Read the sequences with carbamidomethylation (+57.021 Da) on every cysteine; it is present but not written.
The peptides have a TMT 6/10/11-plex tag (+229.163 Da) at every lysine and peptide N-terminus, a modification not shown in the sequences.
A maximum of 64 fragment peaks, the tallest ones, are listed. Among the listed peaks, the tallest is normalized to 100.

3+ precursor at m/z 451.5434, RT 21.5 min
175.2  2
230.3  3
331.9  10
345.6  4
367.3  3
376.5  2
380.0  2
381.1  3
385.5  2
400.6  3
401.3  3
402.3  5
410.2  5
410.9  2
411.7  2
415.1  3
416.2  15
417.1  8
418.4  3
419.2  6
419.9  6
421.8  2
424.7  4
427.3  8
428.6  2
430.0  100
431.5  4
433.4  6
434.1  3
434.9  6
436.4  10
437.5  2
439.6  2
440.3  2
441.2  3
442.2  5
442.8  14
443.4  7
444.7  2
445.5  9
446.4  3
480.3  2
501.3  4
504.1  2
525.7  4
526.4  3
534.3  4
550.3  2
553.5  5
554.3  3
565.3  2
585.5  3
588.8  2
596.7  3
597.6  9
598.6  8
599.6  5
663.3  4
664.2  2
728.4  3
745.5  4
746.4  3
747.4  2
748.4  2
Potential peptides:
1. HWHEACFH	90%
Chemical formula: C59[13C]4H82N17[15N]O14S
Calculated mass: 1351.6083 Da
Backbone bonds with an ion: 3 of 7
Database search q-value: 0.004
Protein's organism: Homo sapiens
Measured neutral mass: 1351.608 Da
Specificity: one end was not made by the enzyme
Order not shown by the fragments: W2-H3, A5-H8
Assigned peaks:
534.3,y4
663.3,y5
331.9,y5++
367.3,b1

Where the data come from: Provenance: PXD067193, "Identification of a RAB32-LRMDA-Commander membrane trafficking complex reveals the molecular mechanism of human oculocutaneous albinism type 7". This sample is of Homo sapiens origin. Sample details: material: GFP-trap pulldown from cultured cells; treatment: GFP-trap pull-down; method: TMT 10plex, high-pH fractionated, SPS-MS3, Proteome Discoverer result file. The sample was digested using trypsin. Fragmentation | CID. Fragment tolerance: 0.5 m/z.